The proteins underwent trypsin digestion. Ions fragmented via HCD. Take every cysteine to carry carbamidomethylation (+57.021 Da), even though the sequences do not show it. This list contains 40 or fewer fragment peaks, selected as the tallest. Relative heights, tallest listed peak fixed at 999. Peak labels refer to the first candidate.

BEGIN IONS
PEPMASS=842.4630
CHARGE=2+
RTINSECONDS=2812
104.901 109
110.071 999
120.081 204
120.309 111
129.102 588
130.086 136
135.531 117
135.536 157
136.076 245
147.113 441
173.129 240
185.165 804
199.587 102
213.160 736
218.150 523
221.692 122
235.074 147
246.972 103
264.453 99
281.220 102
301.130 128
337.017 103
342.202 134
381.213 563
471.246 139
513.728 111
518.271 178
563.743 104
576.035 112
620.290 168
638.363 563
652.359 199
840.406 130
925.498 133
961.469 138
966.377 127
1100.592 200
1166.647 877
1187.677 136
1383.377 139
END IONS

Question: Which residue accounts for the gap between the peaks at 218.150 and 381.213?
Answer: The observed gap, 163.063, agrees with the residue mass of tyrosine (Y), 163.063.

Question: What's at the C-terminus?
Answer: The residue is lysine (K).

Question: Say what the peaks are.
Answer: 147.113 is y(1)+ +K; 218.150 is y(2)+ +A; 381.213 is y(3)+ +Y; 518.271 is y(4)+ +H; 1100.592 is y(9)+; 213.160 is b(2)+ +VL; 342.202 is b(3)+ +E; 471.246 is b(4)+ +E; 925.498 is b(8)+; 1166.647 is b(10)+ +LQ; 652.359 is b(11)++ +H; 129.102 is y(1)-H2O+; 130.086 is y(1)-NH3+; 185.165 is a(2)+; 301.130 is int. HY; 110.071 is imm H; 136.076 is imm Y

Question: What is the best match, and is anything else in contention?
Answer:
1. VLEELGQRLQHYAK (0.99)